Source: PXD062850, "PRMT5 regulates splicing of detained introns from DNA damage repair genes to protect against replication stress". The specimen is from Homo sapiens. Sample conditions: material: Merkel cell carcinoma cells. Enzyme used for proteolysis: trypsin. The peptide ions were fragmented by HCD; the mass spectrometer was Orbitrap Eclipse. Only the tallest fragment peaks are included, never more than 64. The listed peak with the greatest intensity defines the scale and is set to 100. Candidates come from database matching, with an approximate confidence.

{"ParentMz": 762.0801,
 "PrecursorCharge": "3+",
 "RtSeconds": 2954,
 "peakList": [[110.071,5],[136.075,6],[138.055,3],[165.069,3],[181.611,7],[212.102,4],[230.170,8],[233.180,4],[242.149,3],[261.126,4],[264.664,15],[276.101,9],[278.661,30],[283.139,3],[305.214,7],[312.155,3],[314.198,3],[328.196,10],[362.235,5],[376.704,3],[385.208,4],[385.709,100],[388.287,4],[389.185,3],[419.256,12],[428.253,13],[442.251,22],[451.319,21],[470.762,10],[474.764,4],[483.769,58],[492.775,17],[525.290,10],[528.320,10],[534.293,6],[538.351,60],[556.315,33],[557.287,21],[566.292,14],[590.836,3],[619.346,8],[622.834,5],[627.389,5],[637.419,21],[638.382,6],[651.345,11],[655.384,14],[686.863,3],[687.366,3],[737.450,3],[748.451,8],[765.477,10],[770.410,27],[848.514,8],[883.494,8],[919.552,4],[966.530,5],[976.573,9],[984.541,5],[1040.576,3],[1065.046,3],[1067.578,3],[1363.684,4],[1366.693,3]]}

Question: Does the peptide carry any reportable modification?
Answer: Yes, it carries a TMTpro tag on the N-terminus, oxidation on M8, oxidation on M12 and a TMTpro tag on K16.

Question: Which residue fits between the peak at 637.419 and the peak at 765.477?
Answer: The observed gap, 128.058, agrees with the residue mass of glutamine (Q), 128.059.

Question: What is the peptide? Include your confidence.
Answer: [TMTpro]-GGHVDLTM[Oxidation]LGAM[Oxidation]QVSK[TMTpro], very strong

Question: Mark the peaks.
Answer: {"b_5 2+": 385.709, "y_2": 538.351, "b_7-H2O 2+": 483.769, "b_3": 556.315, "b_3 2+": 278.661, "b_5": 770.410, "b_6 2+": 442.251, "y_1": 451.319, "y_3": 637.419, "b_8-H2O 2+": 557.287, "b_7 2+": 492.775, "b_8 2+": 566.292, "b_4": 655.384, "b_2": 419.256, "b_10 2+": 651.345, "y_4": 765.477, "a_3": 528.320, "b_4 2+": 328.196, "y_7-CH4SO": 976.573, "internal M[Oxidation]Q": 276.101, "b_6": 883.494, "y_5-CH4SO": 848.514, "y_4-NH3": 748.451, "cleaved tag": 305.214, "b_7-H2O": 966.530, "b_7": 984.541, "b_1": 362.235, "b_9 2+": 622.834, "Imm-H": 110.071, "a_4": 627.389, "internal M[Oxidation]L": 261.126, "y_6-CH4SO": 919.552, "b_11 2+ 13C": 687.366, "b_8-CH4SO": 1067.578, "b_11 2+": 686.863, "internal M[Oxidation]LGA": 389.185, "b_5-H2O 2+": 376.704, "y_7": 1040.576, "internal LGA": 242.149}

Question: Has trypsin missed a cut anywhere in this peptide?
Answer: The peptide contains none.

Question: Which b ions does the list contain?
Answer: b1, b2, b3, b4, b5, b6, b7, b8, b9, b10 and b11.

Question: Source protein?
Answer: Succinyl-CoA:3-ketoacid coenzyme A transferase 1, mitochondrial (OXCT1, P55809), residues 391 to 406.

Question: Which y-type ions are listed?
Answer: y1, y2, y3, y4 and y7.